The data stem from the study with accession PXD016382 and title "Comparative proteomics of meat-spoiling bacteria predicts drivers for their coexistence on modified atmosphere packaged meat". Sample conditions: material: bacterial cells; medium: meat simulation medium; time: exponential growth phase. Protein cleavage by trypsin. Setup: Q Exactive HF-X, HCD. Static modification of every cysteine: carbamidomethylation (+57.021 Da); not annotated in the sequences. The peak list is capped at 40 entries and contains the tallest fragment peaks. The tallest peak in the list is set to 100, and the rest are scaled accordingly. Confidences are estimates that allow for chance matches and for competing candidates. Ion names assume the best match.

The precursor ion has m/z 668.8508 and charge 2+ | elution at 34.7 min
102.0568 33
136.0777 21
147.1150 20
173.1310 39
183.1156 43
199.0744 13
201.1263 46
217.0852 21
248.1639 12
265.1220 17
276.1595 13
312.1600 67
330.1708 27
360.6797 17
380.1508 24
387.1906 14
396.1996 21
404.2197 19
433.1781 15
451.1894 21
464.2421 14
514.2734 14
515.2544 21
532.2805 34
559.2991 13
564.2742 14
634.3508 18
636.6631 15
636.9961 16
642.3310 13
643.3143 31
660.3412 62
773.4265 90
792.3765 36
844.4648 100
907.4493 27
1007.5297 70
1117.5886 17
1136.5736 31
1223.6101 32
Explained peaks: 147.12 y1 +K | 276.16 y2 +E | 404.22 y3 +Q | 532.28 y4 +Q | 660.34 y5 +Q | 773.43 y6 +L | 844.46 y7 +A | 1007.53 y8 +Y | 1136.57 y9 +E | 1223.61 y10 +S | 201.13 b2 +LS | 330.17 b3 +E | 564.27 b5 +YA | 387.19 y3-NH3 | 514.27 y4-H2O | 515.25 y4-NH3 | 642.33 y5-H2O | 643.31 y5-NH3 | 183.12 b2-H2O | 312.16 b3-H2O | 173.13 a2 | 199.07 internal SE-H2O | 217.09 internal SE | 380.15 internal SEY | 451.19 internal SEYA | 102.06 immonium E | 136.08 immonium Y
What it could be:
  LSEYALQQQEK [almost certain]
Mass error: +15.0 ppm; Matched intensity: 80%; Bonds covered: 10 of 10; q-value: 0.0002; Organism: Brochothrix thermosphacta; Neutral mass: 1335.687 Da